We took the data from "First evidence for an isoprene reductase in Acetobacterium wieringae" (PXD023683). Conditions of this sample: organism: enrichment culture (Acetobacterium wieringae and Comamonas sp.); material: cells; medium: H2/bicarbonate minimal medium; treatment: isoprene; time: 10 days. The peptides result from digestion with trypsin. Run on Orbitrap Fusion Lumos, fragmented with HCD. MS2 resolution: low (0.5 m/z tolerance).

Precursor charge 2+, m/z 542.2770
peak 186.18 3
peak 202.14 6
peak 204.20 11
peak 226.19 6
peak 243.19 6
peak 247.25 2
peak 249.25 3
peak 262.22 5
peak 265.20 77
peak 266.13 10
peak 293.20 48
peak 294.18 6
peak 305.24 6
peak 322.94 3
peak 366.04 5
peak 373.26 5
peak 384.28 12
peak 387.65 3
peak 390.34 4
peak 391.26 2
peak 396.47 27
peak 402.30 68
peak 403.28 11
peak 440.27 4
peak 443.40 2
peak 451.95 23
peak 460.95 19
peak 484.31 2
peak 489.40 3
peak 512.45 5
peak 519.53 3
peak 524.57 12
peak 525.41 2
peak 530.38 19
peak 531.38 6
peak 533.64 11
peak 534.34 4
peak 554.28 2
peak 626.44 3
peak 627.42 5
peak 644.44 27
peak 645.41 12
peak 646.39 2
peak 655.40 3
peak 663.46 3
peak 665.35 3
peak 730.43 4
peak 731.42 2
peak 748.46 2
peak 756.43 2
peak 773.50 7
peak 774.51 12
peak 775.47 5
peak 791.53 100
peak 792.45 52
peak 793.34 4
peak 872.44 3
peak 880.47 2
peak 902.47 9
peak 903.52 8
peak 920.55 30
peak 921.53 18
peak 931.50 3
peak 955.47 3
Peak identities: 402.30 y(3) +NLR, 644.44 y(5) +LE, 791.53 y(6) +F, 396.47 y(6)^2, 920.55 y(7) +E, 460.95 y(7)^2, 293.20 b(2) +YE, 440.27 b(3) +F, 384.28 y(3)-H2O, 626.44 y(5)-H2O, 627.42 y(5)-NH3, 773.50 y(6)-H2O, 774.51 y(6)-NH3, 902.47 y(7)-H2O, 451.95 y(7)-H2O^2, 265.20 a(2), 533.64 precursor-H2O^2, 403.28 y(3) isotope, 645.41 y(5) isotope, 775.47 y(6)-NH3 isotope, 792.45 y(6) isotope, 921.53 y(7) isotope
Peptide call: YEFLENLR, 99%
Mass error: -0.2 ppm | Explained intensity: 75% | Bond coverage: 4 of 7 | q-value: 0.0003 | Precursor neutral mass: 1082.539 Da